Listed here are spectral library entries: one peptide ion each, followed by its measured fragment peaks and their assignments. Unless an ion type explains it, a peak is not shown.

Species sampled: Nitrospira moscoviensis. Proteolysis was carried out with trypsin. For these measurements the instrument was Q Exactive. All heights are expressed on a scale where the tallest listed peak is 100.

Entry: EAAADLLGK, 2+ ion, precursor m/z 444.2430
  84.04 [18] E-H2O immonium
  84.08 [40] K-NH3 immonium
  86.10 [85] L/I immonium
  102.05 [20] a1+
  129.10 [44] y1-H2O+
  130.09 [9] y1-NH3+
  147.11 [28] y1+
  173.09 [45] a2+
  183.08 [28] b2-H2O+
  186.12 [21] y2-H2O+
  201.09 [11] b2+
  204.13 [100] y2+
  254.11 [21] b3-H2O+
  258.11 [30] AAD internal
  300.15 [20] ADL internal
  317.22 [49] y3+
  325.15 [8] b4-H2O+
  371.19 [9] AADL internal
  430.30 [22] y4+
  440.17 [14] b5-H2O+
  545.33 [39] y5+
  616.36 [29] y6+
  687.39 [14] y7+
Probability correct: 99%

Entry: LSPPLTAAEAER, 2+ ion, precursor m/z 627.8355
  102.05 [3] E immonium
  112.09 [3] R-NH3 immonium
  157.10 [5] SP-CO internal
  173.13 [6] a2+
  175.12 [19] y1+
  183.15 [14] PL-CO internal
  185.09 [3] SP internal
  187.14 [10] LT-CO internal
  195.11 [5] PP internal
  197.13 [5] LT-H2O internal
  201.12 [4] b2+
  211.14 [14] PL internal
  215.14 [8] LT internal
  298.18 [3] b3+
  308.20 [4] PPL internal
  312.19 [3] PLT internal
  375.20 [5] y3+
  422.21 [3] y8-NH3++
  470.24 [13] y9-H2O++
  470.74 [26] y9-NH3++
  479.25 [22] y9++
  504.24 [3] y4+
  518.77 [5] y10-H2O++
  527.78 [100] y10++
  575.27 [8] y5+
  646.31 [13] y6+
  747.36 [29] y7+
  860.44 [14] y8+
  957.49 [40] y9+
Probability correct: 99%

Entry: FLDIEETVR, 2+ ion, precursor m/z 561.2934
  84.04 [4] E-H2O immonium
  86.10 [59] L/I immonium
  102.06 [4] E immonium
  112.09 [2] R-NH3 immonium
  120.08 [100] F immonium
  158.09 [3] y1-NH3+
  173.13 [6] TV-CO internal
  175.12 [26] y1+
  201.12 [8] TV internal
  229.12 [3] LD internal
  233.16 [51] a2+
  261.16 [10] b2+
  375.23 [6] y3+
  376.18 [8] b3+
  504.28 [9] y4+
  615.31 [3] y5-H2O+
  633.31 [16] y5+
  746.40 [16] y6+
  861.43 [41] y7+
Probability correct: 99%

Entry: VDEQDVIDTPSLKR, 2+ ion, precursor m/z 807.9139
  175.12 [40] y1+
  187.11 [16] a2+
  215.10 [31] b2+
  326.13 [14] b3-H2O+
  344.15 [10] b3+
  355.12 [30] DEQ-H2O internal
  373.13 [20] DEQ internal
  472.21 [15] b4+
  488.16 [21] DEQD internal
  587.23 [31] b5+
  600.38 [33] y5+
  701.43 [100] y6+
  816.45 [83] y7+
  929.53 [91] y8+
  1028.62 [25] y9+
  1143.63 [32] y10+
Probability correct: 99%

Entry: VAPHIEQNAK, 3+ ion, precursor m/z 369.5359
  84.04 [16] E-H2O immonium
  84.08 [64] K-NH3 immonium
  86.10 [26] L/I immonium
  87.06 [15] N immonium
  110.07 [100] H immonium
  129.10 [71] y1-H2O+
  130.09 [44] y1-NH3+
  143.12 [91] a2+
  147.11 [57] y1+
  171.11 [31] b2+
  200.14 [8] y2-H2O+
  218.15 [15] y2+
  306.15 [20] APH internal
  332.19 [11] y3+
  411.70 [8] y7-NH3++
  420.22 [86] y7++
  443.23 [9] y4-NH3+
  460.25 [10] y4+
  468.74 [21] y8++
  508.25 [12] HIEQ internal
  589.29 [32] y5+
  702.37 [46] y6+
Probability correct: 99%

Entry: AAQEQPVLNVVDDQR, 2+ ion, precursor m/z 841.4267
  143.08 [12] b2+
  258.11 [22] QE internal
  271.14 [23] b3+
  303.18 [76] y2+
  400.18 [25] b4+
  418.20 [19] y3+
  533.23 [14] y4+
  632.30 [11] y5+
  845.40 [19] y7+
  958.49 [21] y8+
  1154.61 [100] y10+
Probability correct: 99%